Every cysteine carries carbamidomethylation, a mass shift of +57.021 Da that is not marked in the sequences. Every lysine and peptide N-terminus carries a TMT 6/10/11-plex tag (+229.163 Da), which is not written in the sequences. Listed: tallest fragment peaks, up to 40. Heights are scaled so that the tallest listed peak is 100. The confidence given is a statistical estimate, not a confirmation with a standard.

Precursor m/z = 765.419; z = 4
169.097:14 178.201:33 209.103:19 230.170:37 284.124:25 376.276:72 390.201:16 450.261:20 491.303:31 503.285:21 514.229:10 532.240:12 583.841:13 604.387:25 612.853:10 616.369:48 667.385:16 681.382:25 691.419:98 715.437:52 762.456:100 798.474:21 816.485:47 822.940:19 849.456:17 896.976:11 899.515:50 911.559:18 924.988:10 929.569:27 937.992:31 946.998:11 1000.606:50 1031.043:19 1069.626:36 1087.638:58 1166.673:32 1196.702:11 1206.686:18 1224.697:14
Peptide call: CLLVTLASHHPADFTPAVHASLDK
Certainty: near certain, 99%
Not ruled out: none found
Mods: only the fixed ones
Calculated monoisotopic mass: 3057.6476 Da
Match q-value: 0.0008
Termini: one end was not made by the enzyme
Assignments: 169.097: int PA | 209.103: int HA | 230.170: cleaved tag | 284.124: int PAD | 376.276: y1 | 390.201: b1 | 450.261: y6²⁺ | 491.303: y2 | 503.285: b2 | 532.240: int PADFT | 583.841: y9²⁺ | 604.387: y3 | 612.853: b9²⁺ | 616.369: b3 | 681.382: b10²⁺ | 691.419: y4 | 715.437: b4 | 762.456: y5 | 798.474: b5-H2O | 816.485: b5 | 822.940: b13²⁺ | 849.456: y14²⁺ | 899.515: y6 | 911.559: b6-H2O | 929.569: b6 | 937.992: b15-H2O²⁺ | 946.998: b15²⁺ | 1000.606: b7 | 1031.043: b17²⁺ | 1069.626: y8 | 1087.638: b8 | 1166.673: y9 | 1196.702: a9 | 1206.686: b9-H2O | 1224.697: b9

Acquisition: The sample originates from Mus musculus. Sample conditions: run type: fraction series; material: liver; genotype: Hlcs floxed; time: 24 h fasted; tmt mix: eGFP-injected control and iCre-injected Hlcs liver knockout; fraction: 12. Protease: trypsin. These are HCD spectra acquired on Orbitrap Fusion Lumos.